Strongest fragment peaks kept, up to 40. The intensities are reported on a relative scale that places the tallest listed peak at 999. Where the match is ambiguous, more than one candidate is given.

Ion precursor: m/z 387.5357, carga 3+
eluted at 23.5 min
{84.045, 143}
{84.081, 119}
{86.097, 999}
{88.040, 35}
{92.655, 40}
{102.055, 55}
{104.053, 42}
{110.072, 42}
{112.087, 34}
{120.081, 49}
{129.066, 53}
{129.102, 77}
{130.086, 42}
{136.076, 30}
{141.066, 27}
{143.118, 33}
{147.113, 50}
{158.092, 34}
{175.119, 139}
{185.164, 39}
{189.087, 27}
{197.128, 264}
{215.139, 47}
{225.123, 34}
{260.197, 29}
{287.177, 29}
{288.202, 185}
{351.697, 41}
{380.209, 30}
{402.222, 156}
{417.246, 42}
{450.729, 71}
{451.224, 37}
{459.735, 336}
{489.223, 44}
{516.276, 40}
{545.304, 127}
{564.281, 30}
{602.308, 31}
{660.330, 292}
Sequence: ELDTERELR
P(correct): 99%
Runners-up: none
Modified residues: none; Formula: C47H81N15O19; Precursor mass error: +1.7 ppm; Matched intensity: 62%; Backbone bonds with an ion: 8 of 8; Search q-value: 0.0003
Assignments: [(175.119, "y1 +R"), (288.202, "y2 +L"), (417.246, "y3 +E"), (287.177, "y4^2 +R"), (351.697, "y5^2 +E"), (402.222, "y6^2 +T"), (459.735, "y7^2 +D"), (516.276, "y8^2 +L"), (158.092, "y1-NH3"), (450.729, "y7-H2O^2"), (451.224, "y7-NH3^2"), (225.123, "b2-H2O"), (102.055, "a1"), (215.139, "a2"), (84.045, "imm E-H2O"), (86.097, "imm L/I"), (88.040, "imm D"), (112.087, "imm R-NH3")]

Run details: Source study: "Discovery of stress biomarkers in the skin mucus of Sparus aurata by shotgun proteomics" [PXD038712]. Sample source (organism): Sparus aurata. Cleaved with trypsin. MS instrument: Q Exactive.